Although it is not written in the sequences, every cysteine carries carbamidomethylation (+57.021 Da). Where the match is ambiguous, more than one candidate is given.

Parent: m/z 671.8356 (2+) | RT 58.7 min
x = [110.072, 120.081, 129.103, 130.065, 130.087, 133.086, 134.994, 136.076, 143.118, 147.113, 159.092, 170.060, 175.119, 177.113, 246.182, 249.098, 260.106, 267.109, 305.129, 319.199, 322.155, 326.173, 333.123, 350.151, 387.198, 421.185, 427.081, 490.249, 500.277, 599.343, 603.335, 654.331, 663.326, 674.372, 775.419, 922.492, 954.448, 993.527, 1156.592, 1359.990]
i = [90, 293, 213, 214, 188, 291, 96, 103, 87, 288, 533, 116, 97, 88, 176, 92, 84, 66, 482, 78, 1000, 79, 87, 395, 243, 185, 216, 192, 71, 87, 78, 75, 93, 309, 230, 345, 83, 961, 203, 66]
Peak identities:
- a2, 322.155
- y9, 993.527
- W immonium, 159.092
- b2, 350.151
- y8, 922.492
- y6, 674.372
- F immonium, 120.081
- y1, 147.113
- y7, 775.419
- y1-H2O, 129.103
- y10, 1156.592
- y4, 490.249
- y1-NH3, 130.087
- b3, 421.185
- Y immonium, 136.076
- precursor-NH3^2, 663.326
- y5, 603.335
Top candidate: WYAFTALDVEK
Match confidence: 98%
PTMs: none; Calculated mass: 1341.6605 Da; Intensity explained: 65%; From protein: Differentially expressed in FDCP 6 homolog (DEF6, Q9H4E7); Organism: Homo sapiens; Stretches of unproven order: D8-E10

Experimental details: This one is from Homo sapiens. Fragmentation mode: HCD.